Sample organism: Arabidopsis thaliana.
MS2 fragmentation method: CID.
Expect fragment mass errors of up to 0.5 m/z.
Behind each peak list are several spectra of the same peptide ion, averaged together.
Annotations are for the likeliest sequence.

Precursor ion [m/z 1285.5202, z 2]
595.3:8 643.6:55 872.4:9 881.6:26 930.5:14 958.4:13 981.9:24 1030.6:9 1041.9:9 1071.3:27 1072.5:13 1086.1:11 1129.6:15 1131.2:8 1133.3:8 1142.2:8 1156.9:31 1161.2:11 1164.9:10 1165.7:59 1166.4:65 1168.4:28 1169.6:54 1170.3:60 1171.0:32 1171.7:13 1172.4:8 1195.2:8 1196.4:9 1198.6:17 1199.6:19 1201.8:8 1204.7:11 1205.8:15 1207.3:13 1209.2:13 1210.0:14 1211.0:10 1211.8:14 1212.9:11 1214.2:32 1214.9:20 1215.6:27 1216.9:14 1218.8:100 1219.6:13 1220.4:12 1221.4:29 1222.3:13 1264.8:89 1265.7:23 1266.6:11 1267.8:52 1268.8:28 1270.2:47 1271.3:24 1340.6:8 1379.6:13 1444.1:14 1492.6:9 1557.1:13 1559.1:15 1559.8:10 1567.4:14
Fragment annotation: {"930.5": "y8", "595.3": "y10++ +EE", "643.6": "y11++ +P", "1030.6": "y17++", "1170.3": "b9", "1171.7": "y10-NH3", "881.6": "y15-H3PO4++", "1129.6": "y19-H3PO4++", "1142.2": "a9"}
Assignment: [Acetyl]-ATS[Phospho]EAEYES[Phospho]DPEELNRSLATR
Confidence: very low, 25%
Competing matches: [Acetyl]-AT[Phospho]SEAEYES[Phospho]DPEELNRSLATR (very low, 10%); [Acetyl]-ATS[Phospho]EAEYESDPEELNRS[Phospho]LATR (very low, 10%); [Acetyl]-ATS[Phospho]EAEY[Phospho]ESDPEELNRSLATR (very low, 10%)
The fragments leave the site open.